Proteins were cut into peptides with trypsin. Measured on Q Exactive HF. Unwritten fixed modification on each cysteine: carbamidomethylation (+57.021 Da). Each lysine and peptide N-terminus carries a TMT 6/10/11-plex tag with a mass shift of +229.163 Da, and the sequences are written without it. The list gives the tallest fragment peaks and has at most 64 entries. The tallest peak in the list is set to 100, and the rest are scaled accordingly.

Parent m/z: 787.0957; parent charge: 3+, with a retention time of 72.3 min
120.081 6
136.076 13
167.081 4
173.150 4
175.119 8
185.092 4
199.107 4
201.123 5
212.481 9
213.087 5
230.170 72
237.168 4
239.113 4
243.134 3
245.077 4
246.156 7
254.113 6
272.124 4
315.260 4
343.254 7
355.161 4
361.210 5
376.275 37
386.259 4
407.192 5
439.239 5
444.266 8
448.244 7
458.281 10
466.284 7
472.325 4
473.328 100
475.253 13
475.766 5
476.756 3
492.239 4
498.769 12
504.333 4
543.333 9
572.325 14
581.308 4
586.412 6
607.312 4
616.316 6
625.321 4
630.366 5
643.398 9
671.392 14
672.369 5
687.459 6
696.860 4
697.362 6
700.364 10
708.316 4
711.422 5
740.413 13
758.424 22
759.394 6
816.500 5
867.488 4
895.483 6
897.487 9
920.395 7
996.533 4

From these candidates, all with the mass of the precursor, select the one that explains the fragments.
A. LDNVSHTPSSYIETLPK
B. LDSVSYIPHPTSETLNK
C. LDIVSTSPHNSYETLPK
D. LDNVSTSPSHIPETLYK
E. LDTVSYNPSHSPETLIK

A, LDNVSHTPSSYIETLPK. Matched b and y ions per candidate: 15 for A, 3 for B, 8 for C, 6 for D and 3 for E.

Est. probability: 0.90
Ion assignments: 136.08 is imm. Y, 167.08 is int. PS-H2O, 185.09 is int. PS, 199.11 is int. TP, 230.17 is intact tag, 237.17 is y2++, 239.11 is int. HT, 243.13 is int. IE, 254.11 is int. PSS-H2O, 272.12 is int. PSS, 315.26 is a1, 343.25 is b1, 376.28 is y1, 439.24 is b6-H2O++, 448.24 is b6++, 458.28 is b2, 473.33 is y2, 498.77 is b7++, 572.33 is b3, 586.41 is y3, 625.32 is b10-H2O++, 643.40 is a4, 671.39 is b4, 687.46 is y4, 740.41 is b5-H2O, 758.42 is b5, 816.50 is y5, 867.49 is a6, 895.48 is b6, 996.53 is b7